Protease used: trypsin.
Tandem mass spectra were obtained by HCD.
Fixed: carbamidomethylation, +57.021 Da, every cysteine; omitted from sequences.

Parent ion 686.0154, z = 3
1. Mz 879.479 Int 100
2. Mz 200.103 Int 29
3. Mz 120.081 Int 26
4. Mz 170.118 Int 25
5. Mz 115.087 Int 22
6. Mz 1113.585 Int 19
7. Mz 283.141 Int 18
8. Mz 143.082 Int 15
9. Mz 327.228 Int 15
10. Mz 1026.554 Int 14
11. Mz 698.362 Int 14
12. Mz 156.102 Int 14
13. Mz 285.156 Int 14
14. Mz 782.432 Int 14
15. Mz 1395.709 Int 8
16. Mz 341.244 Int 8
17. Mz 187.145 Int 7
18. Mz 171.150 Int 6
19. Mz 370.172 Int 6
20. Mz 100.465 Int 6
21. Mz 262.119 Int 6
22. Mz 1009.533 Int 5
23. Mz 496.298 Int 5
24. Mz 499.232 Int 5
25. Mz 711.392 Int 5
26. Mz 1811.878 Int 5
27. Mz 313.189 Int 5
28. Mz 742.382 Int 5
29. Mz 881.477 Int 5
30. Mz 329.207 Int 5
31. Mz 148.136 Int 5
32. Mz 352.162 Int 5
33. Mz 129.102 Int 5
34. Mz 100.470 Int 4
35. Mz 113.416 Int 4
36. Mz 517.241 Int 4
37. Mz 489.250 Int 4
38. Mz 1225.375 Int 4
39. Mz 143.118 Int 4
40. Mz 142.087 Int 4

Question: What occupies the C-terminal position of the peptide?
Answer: Arginine [R].

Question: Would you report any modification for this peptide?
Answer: Yes, list carbamylation on the N-terminus.

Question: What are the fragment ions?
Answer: 496.30 -> y4; 711.39 -> y6; 782.43 -> y7; 879.48 -> y8; 1026.55 -> y9; 1113.59 -> y10; 1395.71 -> y13; 698.36 -> y13^2; 143.08 -> b1; 200.10 -> b2; 313.19 -> b3; 1009.53 -> y9-17; 115.09 -> a1; 262.12 -> internal-NF; 283.14 -> internal-PGQ; 285.16 -> internal-GLN; 370.17 -> internal-SPGQ; 517.24 -> internal-PGQSF; 120.08 -> imm. F

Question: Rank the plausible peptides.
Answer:
#1 [+43.0058]-VGLNFSPGQSFPASQAHLR: 0.85

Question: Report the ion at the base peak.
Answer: The ion observed at m/z 879.479 is y8. It represents the last 8 residues (PASQAHLR), charge 1+.

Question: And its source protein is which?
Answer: Alpha-2-macroglobulin (A2M, Q7SIH1, Bos taurus), residues 568 to 586.